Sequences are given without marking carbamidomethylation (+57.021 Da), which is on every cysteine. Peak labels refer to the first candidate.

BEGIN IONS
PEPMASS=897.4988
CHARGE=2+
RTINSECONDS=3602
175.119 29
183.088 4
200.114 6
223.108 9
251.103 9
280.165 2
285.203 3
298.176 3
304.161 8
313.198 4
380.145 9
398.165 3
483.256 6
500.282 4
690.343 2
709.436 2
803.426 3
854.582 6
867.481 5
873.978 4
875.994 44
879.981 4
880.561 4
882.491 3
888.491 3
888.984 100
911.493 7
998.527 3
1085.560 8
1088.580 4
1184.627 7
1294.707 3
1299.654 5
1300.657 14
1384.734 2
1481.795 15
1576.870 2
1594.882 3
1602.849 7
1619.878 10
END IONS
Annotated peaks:
- y1, 175.119
- y4, 500.282
- y8, 911.493
- y9, 998.527
- y10, 1085.560
- y11, 1184.627
- y13, 1384.734
- y14, 1481.795
- y15, 1594.882
- b1, 200.114
- b2, 313.198
- b6, 709.436
- b12, 1294.707
- b15, 1619.878
- y4-NH3, 483.256
- y15-H2O, 1576.870
- b15-NH3, 1602.849
- a2, 285.203
- parent-H2O++, 888.491
- parent-NH3++, 888.984
- internal IPS-H2O, 280.165
- internal IPS, 298.176
Potential peptides:
- [+43.0058]-RIPSIVSSPLNSPLDR (confident, 99%)
Modified residues: carbamylation on the N-terminus | Molecular formula: C77H132N24O25 | Monoisotopic mass: 1792.9795 Da | Precursor mass error: +2.0 ppm | Bonds covered: 9 of 15 | Protein match: Nuclear pore complex protein Nup153 (NUP153, P49790) | Organism: Homo sapiens | Precursor neutral mass: 1792.983 Da

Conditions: The material is from Homo sapiens. Conditions of this sample: clinical group: histologically normal; time: adult; material: CD4+ T cells; extract: basic reversed-phase peptide fractionation; method: basic reversed-phase fractionation, LTQ Orbitrap Elite; fraction: 13. Enzyme used for proteolysis: trypsin. These are HCD spectra.